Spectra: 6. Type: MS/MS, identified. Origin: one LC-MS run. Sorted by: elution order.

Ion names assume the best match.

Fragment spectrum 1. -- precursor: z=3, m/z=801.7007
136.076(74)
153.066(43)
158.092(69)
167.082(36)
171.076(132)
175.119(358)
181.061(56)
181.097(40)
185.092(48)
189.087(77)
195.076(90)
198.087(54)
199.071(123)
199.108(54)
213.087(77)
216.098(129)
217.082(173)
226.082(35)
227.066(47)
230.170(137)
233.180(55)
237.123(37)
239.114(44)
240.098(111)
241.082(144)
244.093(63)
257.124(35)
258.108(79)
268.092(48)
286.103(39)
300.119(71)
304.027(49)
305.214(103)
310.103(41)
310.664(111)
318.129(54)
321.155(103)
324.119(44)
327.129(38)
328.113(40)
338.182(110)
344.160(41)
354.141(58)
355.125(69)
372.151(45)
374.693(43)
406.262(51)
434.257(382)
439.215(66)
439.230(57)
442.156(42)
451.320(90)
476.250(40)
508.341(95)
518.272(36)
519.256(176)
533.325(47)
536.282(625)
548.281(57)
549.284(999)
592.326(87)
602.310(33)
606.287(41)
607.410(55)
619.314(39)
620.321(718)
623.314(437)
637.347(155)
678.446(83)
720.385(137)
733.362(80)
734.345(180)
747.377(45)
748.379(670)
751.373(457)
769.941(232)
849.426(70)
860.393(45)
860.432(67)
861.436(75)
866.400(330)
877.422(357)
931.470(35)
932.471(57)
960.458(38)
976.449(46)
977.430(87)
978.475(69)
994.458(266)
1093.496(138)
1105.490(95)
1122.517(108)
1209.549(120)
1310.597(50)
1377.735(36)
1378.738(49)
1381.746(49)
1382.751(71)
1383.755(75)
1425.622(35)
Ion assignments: 549.28 is b2 | 620.32 is b3 | 748.38 is b4 | 536.28 is y4 | 751.37 is y6 | 623.31 is y5 | 434.26 is b1 | 175.12 is y1 | 877.42 is b5 | 866.40 is y7 | 994.46 is y8 | 734.35 is y6-NH3 | 519.26 is y4-NH3 | 217.08 is TD internal | 1093.50 is b7 | 720.39 is a4 | 171.08 is TS-H2O internal | 216.10 is SQ internal | 199.07 is TD-H2O internal | 1209.55 is y10 | 240.10 is QE-H2O internal | 338.18 is y2 | 1122.52 is y9 | 321.16 is y2-NH3 | 305.21 is cleaved tag | 1105.49 is y9-NH3 | 592.33 is a3 | 977.43 is y8-NH3 | 733.36 is y6-H2O | 258.11 is QE internal | 189.09 is TS internal | 136.08 is immonium Y | 300.12 is TDT-H2O internal | 849.43 is a5 | 158.09 is y1-NH3 | 978.48 is b6 | 244.09 is QD internal | 439.23 is y3 | 199.11 is PT internal | 318.13 is TDT internal | 198.09 is SQ-H2O internal | 406.26 is a1 | 1310.60 is y11 | 185.09 is SP internal | 976.45 is y8-H2O | 372.15 is QQD internal | 860.39 is b5-NH3 | 606.29 is y5-NH3 | 181.10 is PT-H2O internal | 960.46 is b6-H2O | 167.08 is SP-H2O internal | 518.27 is y4-H2O | 1425.62 is y12 | 257.12 is QQ internal | 602.31 is b3-H2O
Ranking:
- (tmtpro)-EDAQETDTSQQDQSPTYR, confident
PTMs: a TMTpro tag on the N-terminus
Chemical formula: C91[13C]7H152N26[15N]2O42
Calculated monoisotopic mass: 2402.0794 Da
Error: +0.3 ppm
Explained intensity: 76%
Stretches of unproven order: none

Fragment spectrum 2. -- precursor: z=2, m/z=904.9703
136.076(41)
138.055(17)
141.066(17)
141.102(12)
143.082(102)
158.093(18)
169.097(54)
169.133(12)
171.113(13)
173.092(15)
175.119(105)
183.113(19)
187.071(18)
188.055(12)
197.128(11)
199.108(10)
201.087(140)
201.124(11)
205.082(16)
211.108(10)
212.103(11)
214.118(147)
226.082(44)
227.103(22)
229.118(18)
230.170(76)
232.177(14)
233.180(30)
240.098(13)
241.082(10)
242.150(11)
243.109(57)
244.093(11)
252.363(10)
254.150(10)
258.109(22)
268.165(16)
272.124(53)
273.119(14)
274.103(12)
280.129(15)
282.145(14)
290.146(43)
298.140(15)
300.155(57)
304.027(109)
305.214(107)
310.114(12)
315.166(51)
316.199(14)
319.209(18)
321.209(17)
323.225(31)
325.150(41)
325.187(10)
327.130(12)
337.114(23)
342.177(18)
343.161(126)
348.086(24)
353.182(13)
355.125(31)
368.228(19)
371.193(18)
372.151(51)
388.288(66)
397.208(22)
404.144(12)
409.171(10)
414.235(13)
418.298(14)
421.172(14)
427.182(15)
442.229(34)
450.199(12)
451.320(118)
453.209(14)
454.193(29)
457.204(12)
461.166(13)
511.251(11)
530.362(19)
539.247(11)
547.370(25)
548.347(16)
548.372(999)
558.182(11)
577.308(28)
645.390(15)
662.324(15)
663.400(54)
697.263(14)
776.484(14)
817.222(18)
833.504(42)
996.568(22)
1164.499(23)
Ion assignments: 548.37 is y2 | 214.12 is b3 | 201.09 is AE internal | 343.16 is b4 | 451.32 is y1 | 305.21 is cleaved tag | 143.08 is b2 | 300.16 is AEV internal | 243.11 is NQ internal | 663.40 is y3 | 272.12 is AAE internal | 315.17 is a4 | 372.15 is NQE internal | 833.50 is y5 | 325.15 is b4-H2O | 136.08 is immonium Y | 442.23 is b5 | 996.57 is y6 | 258.11 is QE internal | 530.36 is y2-H2O | 229.12 is EV internal | 371.19 is AAEV internal | 342.18 is VNQ internal | 645.39 is y3-H2O | 173.09 is AE-CO internal | 282.15 is AEV-H2O internal | 776.48 is y4 | 421.17 is QEY internal | 171.11 is GL internal | 240.10 is QE-H2O internal | 414.24 is a5 | 539.25 is b6-NH3 | 201.12 is EV-CO internal | 211.11 is EV-H2O internal
Ranking:
- AAAEVNQEYGLDPK(tmtpro), confident
PTMs: a TMTpro tag on K14
Chemical formula: C73[13C]7H126N18[15N]2O27
Calculated monoisotopic mass: 1807.9277 Da
Error: -0.9 ppm
Explained intensity: 64%
Stretches of unproven order: N6-E8

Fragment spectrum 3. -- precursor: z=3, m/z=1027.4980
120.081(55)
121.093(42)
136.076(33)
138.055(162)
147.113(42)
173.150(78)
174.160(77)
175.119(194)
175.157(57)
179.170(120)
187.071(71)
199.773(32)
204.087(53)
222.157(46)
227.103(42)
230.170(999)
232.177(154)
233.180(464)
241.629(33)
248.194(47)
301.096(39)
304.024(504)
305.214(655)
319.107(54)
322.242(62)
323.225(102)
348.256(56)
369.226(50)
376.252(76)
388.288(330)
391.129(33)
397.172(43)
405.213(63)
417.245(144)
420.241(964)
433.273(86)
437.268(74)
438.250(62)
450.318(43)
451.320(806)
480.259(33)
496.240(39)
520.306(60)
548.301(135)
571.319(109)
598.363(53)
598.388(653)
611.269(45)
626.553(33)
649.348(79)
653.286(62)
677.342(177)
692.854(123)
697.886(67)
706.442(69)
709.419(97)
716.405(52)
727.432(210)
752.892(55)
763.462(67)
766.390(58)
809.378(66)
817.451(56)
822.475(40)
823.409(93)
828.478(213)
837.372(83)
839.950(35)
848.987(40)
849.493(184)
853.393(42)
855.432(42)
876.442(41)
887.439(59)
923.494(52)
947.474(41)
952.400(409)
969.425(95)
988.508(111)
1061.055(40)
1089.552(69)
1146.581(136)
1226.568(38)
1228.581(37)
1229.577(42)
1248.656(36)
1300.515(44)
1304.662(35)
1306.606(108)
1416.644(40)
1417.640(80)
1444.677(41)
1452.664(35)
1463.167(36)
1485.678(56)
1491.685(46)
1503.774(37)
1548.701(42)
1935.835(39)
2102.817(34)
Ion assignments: 420.24 is b1 | 451.32 is y1 | 305.21 is cleaved tag | 598.39 is y2 | 952.40 is b5 | 828.48 is y4 | 727.43 is y3 | 677.34 is b3 | 1146.58 is y7 | 548.30 is b2 | 692.85 is b6++ | 988.51 is y5 | 1306.61 is y8 | 709.42 is y3-H2O | 823.41 is b8++ | 837.37 is b4 | 1417.64 is y9-NH3 | 649.35 is a3 | 1089.55 is y6 | 809.38 is a4 | 520.31 is a2 | 887.44 is b9++ | 766.39 is b7++ | 120.08 is immonium F | 319.11 is C(cam)GT internal | 855.43 is C(cam)DK(tmtpro)F internal | 1548.70 is y10 | 1416.64 is y9-H2O | 822.48 is K(tmtpro)FNQ internal | 301.10 is C(cam)GT-H2O internal | 391.13 is C(cam)TE internal
Ranking:
- (tmtpro)-DQEC(cam)DK(tmtpro)FNQC(cam)GTC(cam)TEFK(tmtpro) isolated at M+1, confident
PTMs: a TMTpro tag on the N-terminus, carbamidomethylation on C4, a TMTpro tag on K6, carbamidomethylation on C10, carbamidomethylation on C13 and a TMTpro tag on K17
Chemical formula: C111[13C]21H206N28[15N]6O43S3
Calculated monoisotopic mass: 3078.4667 Da
Explained intensity: 48%
Stretches of unproven order: none

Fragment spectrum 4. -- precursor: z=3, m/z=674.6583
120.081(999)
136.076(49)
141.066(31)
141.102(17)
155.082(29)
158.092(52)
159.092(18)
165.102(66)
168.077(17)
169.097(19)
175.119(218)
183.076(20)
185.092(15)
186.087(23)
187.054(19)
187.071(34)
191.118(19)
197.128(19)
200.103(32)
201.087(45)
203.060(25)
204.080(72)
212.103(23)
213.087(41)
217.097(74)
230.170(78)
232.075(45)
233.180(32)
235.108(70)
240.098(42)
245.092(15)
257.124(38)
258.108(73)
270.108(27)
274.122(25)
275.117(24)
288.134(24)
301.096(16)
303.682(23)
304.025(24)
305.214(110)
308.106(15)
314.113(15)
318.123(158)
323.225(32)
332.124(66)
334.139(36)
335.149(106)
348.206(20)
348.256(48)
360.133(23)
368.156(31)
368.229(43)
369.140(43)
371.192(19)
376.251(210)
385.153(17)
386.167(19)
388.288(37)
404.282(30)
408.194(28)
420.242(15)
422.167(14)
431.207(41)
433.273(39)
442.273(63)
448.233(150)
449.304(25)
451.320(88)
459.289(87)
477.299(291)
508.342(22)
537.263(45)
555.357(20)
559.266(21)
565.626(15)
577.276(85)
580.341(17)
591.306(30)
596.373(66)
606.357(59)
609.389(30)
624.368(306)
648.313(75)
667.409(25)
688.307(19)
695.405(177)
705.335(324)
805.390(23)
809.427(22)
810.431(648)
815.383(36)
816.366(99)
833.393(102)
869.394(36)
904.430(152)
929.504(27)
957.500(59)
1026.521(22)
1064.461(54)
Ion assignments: 120.08 is immonium F | 810.43 is b5 | 705.34 is y6 | 624.37 is b3 | 477.30 is b2 | 175.12 is y1 | 376.25 is b1 | 695.41 is b4 | 318.12 is y2-NH3 | 904.43 is y8 | 448.23 is y3 | 305.21 is cleaved tag | 335.15 is y2 | 833.39 is y7 | 816.37 is y7-NH3 | 459.29 is b2-H2O | 577.28 is y4 | 648.31 is y5 | 258.11 is GAE internal | 204.08 is C(cam)A-CO internal | 596.37 is a3 | 606.36 is b3-H2O | 957.50 is b6 | 1064.46 is y9 | 158.09 is y1-NH3 | 348.26 is a1 | 201.09 is AE internal | 232.08 is C(cam)A internal | 240.10 is GAE-H2O internal | 431.21 is y3-NH3 | 257.12 is AQG internal | 334.14 is FAD internal | 815.38 is y7-H2O | 187.07 is AD internal | 200.10 is AQ internal | 408.19 is y7-H2O++ | 929.50 is a6 | 667.41 is a4 | 274.12 is IC(cam) internal | 449.30 is a2 | 360.13 is C(cam)AQ internal | 186.09 is QG internal | 559.27 is y4-H2O | 183.08 is AE-H2O internal | 386.17 is QGAE internal | 371.19 is GAEI internal | 688.31 is y6-NH3 | 168.08 is y2++ | 308.11 is FC(cam) internal
Ranking:
- (tmtpro)-ATFADFC(cam)AQGAEIC(cam)R isolated at M+1, confident
PTMs: a TMTpro tag on the N-terminus, carbamidomethylation on C7 and carbamidomethylation on C14
Chemical formula: C80[13C]7H134N22[15N]2O27S2
Calculated monoisotopic mass: 2019.9467 Da
Explained intensity: 77%
Stretches of unproven order: none

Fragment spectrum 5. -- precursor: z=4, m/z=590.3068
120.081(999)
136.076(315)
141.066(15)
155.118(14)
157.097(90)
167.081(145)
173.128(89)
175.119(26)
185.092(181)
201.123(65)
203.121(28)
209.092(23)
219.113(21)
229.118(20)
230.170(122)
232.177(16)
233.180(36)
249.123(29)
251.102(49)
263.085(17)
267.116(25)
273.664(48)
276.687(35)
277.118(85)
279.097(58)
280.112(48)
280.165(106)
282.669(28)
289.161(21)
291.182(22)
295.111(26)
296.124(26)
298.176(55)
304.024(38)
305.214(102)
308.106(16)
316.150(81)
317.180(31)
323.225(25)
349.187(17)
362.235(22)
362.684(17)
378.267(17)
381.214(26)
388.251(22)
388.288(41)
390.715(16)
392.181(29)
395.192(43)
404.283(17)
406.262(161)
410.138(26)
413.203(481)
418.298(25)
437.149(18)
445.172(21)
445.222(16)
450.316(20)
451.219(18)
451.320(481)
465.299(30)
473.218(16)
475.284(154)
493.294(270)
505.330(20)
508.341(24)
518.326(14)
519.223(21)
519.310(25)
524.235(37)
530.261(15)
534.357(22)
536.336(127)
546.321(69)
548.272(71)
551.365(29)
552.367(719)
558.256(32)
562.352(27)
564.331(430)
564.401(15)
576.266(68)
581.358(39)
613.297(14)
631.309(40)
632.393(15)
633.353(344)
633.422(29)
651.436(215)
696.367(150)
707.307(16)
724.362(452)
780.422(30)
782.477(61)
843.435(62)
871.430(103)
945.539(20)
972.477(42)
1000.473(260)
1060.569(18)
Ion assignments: 120.08 is immonium F | 552.37 is y2 | 451.32 is y1 | 413.20 is PSLD internal | 724.36 is b4 | 564.33 is b3 | 136.08 is immonium Y | 493.29 is b2 | 1000.47 is b6 | 651.44 is y3 | 185.09 is PS internal | 406.26 is b1 | 475.28 is b2-H2O | 696.37 is a4 | 167.08 is PS-H2O internal | 536.34 is a3 | 280.17 is PSL-H2O internal | 871.43 is b5 | 305.21 is cleaved tag | 157.10 is PS-CO internal | 173.13 is SL-CO internal | 277.12 is FE internal | 316.15 is SLD internal | 546.32 is b3-H2O | 576.27 is PSLDY internal | 201.12 is SL internal | 843.44 is a5 | 782.48 is y4 | 279.10 is DY internal | 298.18 is PSL internal | 251.10 is DY-CO internal | 280.11 is C(cam)F-CO internal | 972.48 is a6 | 276.69 is y2++ | 465.30 is a2 | 249.12 is FE-CO internal | 392.18 is LDY internal | 633.42 is y3-H2O | 410.14 is DYM internal | 295.11 is YM internal | 267.12 is YM-CO internal | 534.36 is y2-H2O | 945.54 is y5 | 229.12 is LD internal | 437.15 is C(cam)FE internal | 1060.57 is y6 | 378.27 is a1 | 308.11 is C(cam)F internal | 707.31 is PSLDYM internal
Ranking:
- (tmtpro)-TSAC(cam)FEPSLDYMVTK(tmtpro) isolated at M+1, confident
PTMs: a TMTpro tag on the N-terminus, carbamidomethylation on C4 and a TMTpro tag on K15
Chemical formula: C92[13C]14H167N19[15N]4O32S2
Calculated monoisotopic mass: 2356.1940 Da
Explained intensity: 81%
Stretches of unproven order: P7-L9

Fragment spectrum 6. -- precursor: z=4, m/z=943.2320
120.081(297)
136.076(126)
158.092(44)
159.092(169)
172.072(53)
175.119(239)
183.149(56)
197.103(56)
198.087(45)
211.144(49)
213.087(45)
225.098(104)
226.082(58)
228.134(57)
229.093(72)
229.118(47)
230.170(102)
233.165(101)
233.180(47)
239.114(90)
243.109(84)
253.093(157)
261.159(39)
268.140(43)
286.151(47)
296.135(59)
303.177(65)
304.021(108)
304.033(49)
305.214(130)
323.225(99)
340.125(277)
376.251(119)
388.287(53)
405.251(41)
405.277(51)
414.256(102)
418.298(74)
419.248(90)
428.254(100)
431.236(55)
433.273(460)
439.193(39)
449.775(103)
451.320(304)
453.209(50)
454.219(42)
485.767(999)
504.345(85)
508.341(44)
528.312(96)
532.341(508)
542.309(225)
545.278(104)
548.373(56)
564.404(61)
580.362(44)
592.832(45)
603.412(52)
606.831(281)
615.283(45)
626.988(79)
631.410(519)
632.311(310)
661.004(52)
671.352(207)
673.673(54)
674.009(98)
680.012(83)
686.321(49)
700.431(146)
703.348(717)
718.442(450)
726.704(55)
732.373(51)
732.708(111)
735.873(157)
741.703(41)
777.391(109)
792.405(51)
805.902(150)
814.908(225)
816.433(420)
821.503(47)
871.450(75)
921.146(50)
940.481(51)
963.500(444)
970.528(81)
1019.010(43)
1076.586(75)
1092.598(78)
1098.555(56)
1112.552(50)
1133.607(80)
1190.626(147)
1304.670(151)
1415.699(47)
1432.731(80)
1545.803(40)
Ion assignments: 485.77 is b6++ | 703.35 is y6 | 631.41 is b3 | 532.34 is b2 | 433.27 is b1 | 718.44 is b4 | 963.50 is y8 | 816.43 is y7 | 632.31 is y5 | 120.08 is immonium F | 606.83 is b8++ | 340.13 is SHD internal | 175.12 is y1 | 542.31 is b7++ | 814.91 is b12++ | 671.35 is b9++ | 159.09 is immonium W | 253.09 is HD internal | 735.87 is b10++ | 1304.67 is y12 | 805.90 is b12-H2O++ | 1190.63 is y11 | 700.43 is b4-H2O | 305.21 is cleaved tag | 777.39 is b11-H2O++ | 225.10 is SH internal | 545.28 is y4 | 233.17 is LF-CO internal | 428.25 is b5++ | 419.25 is b5-H2O++ | 239.11 is HT internal | 504.35 is a2 | 243.11 is QN internal | 970.53 is b6 | 1432.73 is y13 | 1133.61 is y10 | 626.99 is b14+++ | 871.45 is b13++ | 1076.59 is y9 | 229.09 is NGG internal | 303.18 is y2 | 296.14 is HTG internal | 228.13 is GGL internal | 197.10 is SH-CO internal | 431.24 is y3 | 172.07 is NG internal | 603.41 is a3 | 405.28 is a1 | 453.21 is SHDL internal | 1112.55 is y30+++ | 686.32 is y6-NH3 | 1415.70 is y13-NH3 | 286.15 is y2-NH3 | 229.12 is DL internal | 615.28 is y5-NH3 | 158.09 is y1-NH3 | 1019.01 is b16++ | 741.70 is b17+++ | 1545.80 is y14 | 439.19 is VSHD internal | 261.16 is LF internal
Ranking:
- (tmtpro)-QVVSHDLEEETGLHTGWIQNGGLFIASNQQR isolated at M+2, confident
PTMs: a TMTpro tag on the N-terminus
Chemical formula: C158[13C]7H256N46[15N]2O53
Calculated monoisotopic mass: 3766.8988 Da
Explained intensity: 78%
Stretches of unproven order: T11-G12, T15-G16

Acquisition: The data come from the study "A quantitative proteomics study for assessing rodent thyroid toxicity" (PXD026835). Sample origin: Rattus norvegicus. The sample: strain: Wistar (RjHan:WI), male; material: liver; fraction: 2. Proteolysis was carried out with trypsin. Recorded with HCD fragmentation (instrument: Q Exactive HF).